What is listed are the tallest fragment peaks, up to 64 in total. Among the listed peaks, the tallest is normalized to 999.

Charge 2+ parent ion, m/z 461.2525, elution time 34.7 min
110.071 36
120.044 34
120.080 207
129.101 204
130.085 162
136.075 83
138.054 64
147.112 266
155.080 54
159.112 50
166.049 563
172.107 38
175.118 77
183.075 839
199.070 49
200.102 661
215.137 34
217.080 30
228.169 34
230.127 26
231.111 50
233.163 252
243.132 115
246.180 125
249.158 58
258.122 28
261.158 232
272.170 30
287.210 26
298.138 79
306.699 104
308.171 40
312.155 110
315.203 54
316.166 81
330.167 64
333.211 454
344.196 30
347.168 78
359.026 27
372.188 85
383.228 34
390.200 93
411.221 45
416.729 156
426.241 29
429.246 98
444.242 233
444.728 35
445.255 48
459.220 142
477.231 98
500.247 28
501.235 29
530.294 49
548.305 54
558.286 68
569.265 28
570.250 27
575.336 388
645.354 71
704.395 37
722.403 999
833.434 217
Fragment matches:
- 147.112: y1
- 246.180: y2
- 333.211: y3
- 575.336: y5
- 722.403: y6
- 200.102: b2
- 347.168: b3
- 129.101: y1-H2O
- 130.085: y1-NH3
- 228.169: y2-H2O
- 315.203: y3-H2O
- 444.242: y4-H2O
- 704.395: y6-H2O
- 833.434: y7-NH3
- 416.729: y7-H2O 2+
- 183.075: b2-NH3
- 172.107: a2
- 199.070: int ES-H2O
- 215.137: int LE-CO
- 217.080: int ES
- 233.163: int FL-CO
- 243.132: int LE
- 261.158: int FL
- 312.155: int LES-H2O
- 330.167: int LES
- 372.188: int FLE-H2O
- 390.200: int FLE
- 477.231: int FLES
- 120.080: Imm-F
Leading candidate: AQFLESVK (confidence 99%)
Mods: none
Share of listed intensity explained: 73%
Bonds covered: 5 of 7
Organism: Homo sapiens
Stretches of unproven order: A1-Q2, L4-E5

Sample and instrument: Source species: Homo sapiens. The technique used to fragment the peptides was HCD.